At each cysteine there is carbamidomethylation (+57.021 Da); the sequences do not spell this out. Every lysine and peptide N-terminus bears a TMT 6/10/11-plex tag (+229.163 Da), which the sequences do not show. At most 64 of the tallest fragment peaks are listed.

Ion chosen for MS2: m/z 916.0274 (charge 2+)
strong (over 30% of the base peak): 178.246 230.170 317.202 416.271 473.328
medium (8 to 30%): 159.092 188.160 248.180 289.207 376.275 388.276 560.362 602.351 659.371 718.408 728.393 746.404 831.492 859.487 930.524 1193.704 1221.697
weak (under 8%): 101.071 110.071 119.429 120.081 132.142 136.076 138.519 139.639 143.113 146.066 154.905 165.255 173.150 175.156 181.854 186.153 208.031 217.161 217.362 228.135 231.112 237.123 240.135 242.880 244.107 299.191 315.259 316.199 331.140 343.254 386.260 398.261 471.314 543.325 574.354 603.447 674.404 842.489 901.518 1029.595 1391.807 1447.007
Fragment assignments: 230.170 = intact tag, 317.202 = b1, 473.328 = y2, 416.271 = b2, 746.404 = b5, 388.276 = a2, 859.487 = b6, 376.275 = y1, 930.524 = b7, 289.207 = a1, 659.371 = b4, 159.092 = immonium W, 718.408 = a5, 560.362 = y3, 831.492 = a6, 602.351 = b3, 728.393 = b5-H2O, 674.404 = y4, 1029.595 = b8, 574.354 = a3, 543.325 = y8(2+), 331.140 = internal WGS, 101.071 = immonium Q, 398.261 = b2-H2O, 244.107 = internal WG, 228.135 = internal VQ
ID: SVWGSLAVQNSPK
Estimated confidence: very high, 99%
Mods: only the fixed ones
Molecular formula: C77[13C]8H137N19[15N]2O23
Theoretical neutral mass: 1830.0405 Da
Error: -0.2 ppm
Matched intensity: 64%
Bond coverage: 12 of 12
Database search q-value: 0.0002
Organism: Homo sapiens
Order not shown by the fragments: none

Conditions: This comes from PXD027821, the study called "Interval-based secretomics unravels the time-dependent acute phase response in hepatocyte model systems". The sample is from Homo sapiens. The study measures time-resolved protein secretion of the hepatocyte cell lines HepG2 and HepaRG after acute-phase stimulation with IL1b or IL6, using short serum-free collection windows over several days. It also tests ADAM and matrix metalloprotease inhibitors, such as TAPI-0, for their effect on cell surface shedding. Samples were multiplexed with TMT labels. Recorded for this sample: material: secretome (cell culture supernatant). The digestion used trypsin. MS instrument: Q Exactive.